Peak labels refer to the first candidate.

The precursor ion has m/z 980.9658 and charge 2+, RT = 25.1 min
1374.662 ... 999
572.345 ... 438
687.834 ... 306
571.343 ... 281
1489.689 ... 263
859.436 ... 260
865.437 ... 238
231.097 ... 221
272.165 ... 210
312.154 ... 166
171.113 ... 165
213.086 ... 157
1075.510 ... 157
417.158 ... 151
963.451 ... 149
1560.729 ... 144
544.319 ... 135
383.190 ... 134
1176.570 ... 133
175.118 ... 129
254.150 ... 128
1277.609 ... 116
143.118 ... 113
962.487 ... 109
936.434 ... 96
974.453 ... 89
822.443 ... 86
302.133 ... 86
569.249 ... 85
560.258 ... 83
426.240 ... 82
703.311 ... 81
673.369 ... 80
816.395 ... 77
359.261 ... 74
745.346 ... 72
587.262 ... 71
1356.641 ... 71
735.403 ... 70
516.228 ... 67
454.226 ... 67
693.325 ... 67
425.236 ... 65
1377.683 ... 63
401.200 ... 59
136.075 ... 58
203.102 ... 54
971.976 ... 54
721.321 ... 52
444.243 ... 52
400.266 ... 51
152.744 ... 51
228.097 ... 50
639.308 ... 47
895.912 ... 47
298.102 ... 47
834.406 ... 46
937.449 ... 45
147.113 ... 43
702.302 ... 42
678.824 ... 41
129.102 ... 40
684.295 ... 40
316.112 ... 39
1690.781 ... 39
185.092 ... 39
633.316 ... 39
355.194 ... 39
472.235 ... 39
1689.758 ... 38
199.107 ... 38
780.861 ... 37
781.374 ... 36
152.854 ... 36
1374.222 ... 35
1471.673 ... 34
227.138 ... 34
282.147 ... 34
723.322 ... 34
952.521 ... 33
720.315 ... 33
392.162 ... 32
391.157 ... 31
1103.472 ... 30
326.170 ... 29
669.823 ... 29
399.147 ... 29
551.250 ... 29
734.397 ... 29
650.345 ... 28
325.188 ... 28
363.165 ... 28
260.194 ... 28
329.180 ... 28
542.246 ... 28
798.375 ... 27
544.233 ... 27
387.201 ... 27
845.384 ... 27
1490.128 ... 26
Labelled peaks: 175.12 y1, 400.27 y3, 544.32 y5, 673.37 y6, 859.44 y7, 974.45 y8, 1075.51 y9, 1176.57 y10, 1277.61 y11, 639.31 y11 2+, 1374.66 y12, 687.83 y12 2+, 1489.69 y13, 745.35 y13 2+, 1560.73 y14, 780.86 y14 2+, 895.91 y16 2+, 171.11 b2, 272.17 b3, 401.20 b4, 472.24 b5, 587.26 b6, 1689.76 b16, 845.38 b16 2+, 1356.64 y12-H2O, 678.82 y12-H2O 2+, 1471.67 y13-H2O, 254.15 b3-H2O, 383.19 b4-H2O, 454.23 b5-H2O, 569.25 b6-H2O, 143.12 a2, 444.24 a5, 185.09 int(DP-CO), 199.11 int(PT), 203.10 int(TT), 213.09 int(DP), 231.10 int(TE), 298.10 int(EAD-H2O), 302.13 int(TEA), 316.11 int(EAD), 417.16 int(TEAD), 516.23 int(PTTTD), 702.30 int(PTTTDW)
Proposed peptides:
#1 GLTEADPTTTDWEGSKPR - firm, 99%
Mass error: -0.2 ppm
Intensity explained: 60%
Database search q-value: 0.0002
Observed mass: 1959.917 Da

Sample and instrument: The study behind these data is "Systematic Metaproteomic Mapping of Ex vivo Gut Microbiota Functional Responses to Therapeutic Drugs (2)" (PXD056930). Ex vivo fecal microbiota cultured with drugs; proteins trypsin-digested; label-free nanoLC-MS/MS on C18 tip column, 1 h gradient, Orbitrap Exploris 480, DDA top-15 HCD. Sample conditions: organism: human gut metagenome; material: feces (ex vivo cultured gut microbiota). The protein sample was treated with trypsin for digestion. Mass spectrometer: Orbitrap Exploris 480. Fragmentation method: HCD.